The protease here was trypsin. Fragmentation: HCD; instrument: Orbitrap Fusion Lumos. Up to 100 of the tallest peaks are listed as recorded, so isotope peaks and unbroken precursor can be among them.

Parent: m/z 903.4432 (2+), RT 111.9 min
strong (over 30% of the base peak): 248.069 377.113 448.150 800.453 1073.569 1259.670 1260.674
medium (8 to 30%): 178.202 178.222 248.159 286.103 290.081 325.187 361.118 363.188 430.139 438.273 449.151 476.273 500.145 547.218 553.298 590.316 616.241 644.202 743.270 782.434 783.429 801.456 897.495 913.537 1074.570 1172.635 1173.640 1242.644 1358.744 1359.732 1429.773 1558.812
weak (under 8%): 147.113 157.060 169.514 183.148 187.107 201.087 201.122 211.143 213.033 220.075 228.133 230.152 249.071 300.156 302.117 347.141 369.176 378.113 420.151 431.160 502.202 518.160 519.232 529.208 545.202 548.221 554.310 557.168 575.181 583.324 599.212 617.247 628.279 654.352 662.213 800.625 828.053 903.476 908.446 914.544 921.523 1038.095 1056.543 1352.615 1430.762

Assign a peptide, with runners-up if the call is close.
SC[Carbamidomethyl]EAVSVC[Carbamidomethyl]LPLNLDTK (99%)

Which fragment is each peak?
[(147.113, "y1"), (248.159, "y2"), (363.188, "y3"), (476.273, "y4"), (590.316, "y5"), (800.453, "y7"), (913.537, "y8"), (1073.569, "y9"), (1172.635, "y10"), (1259.670, "y11"), (1358.744, "y12"), (1429.773, "y13"), (1558.812, "y14"), (248.069, "b2"), (377.113, "b3"), (448.150, "b4"), (547.218, "b5"), (230.152, "y2-H2O"), (782.434, "y7-H2O"), (783.429, "y7-NH3"), (1056.543, "y9-NH3"), (1242.644, "y11-NH3"), (430.139, "b4-H2O"), (529.208, "b5-H2O"), (616.241, "b6-H2O"), (220.075, "a2"), (183.148, "internal LP-CO"), (187.107, "internal VS"), (201.087, "internal EA"), (211.143, "internal LP"), (228.133, "internal LN"), (290.081, "internal C[Carbamidomethyl]E"), (300.156, "internal EAV"), (325.187, "internal PLN"), (347.141, "internal SVC[Carbamidomethyl]"), (361.118, "internal C[Carbamidomethyl]EA"), (438.273, "internal LPLN"), (553.298, "internal PLNLD"), (249.071, "b2 13C"), (378.113, "b3 13C"), (449.151, "b4 13C"), (548.221, "b5 13C"), (617.247, "b6-H2O 13C"), (801.456, "y7 13C"), (914.544, "y8 13C"), (1074.570, "y9 13C"), (1173.640, "y10 13C"), (1260.674, "y11 13C")]

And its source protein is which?
Vitamin K-dependent protein S (PROS1, Q28520), residues 254 to 269 (shared; other genes: 1).

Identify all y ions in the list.
y1, y2, y3, y4, y5, y7, y8, y9, y10, y11, y12, y13 and y14.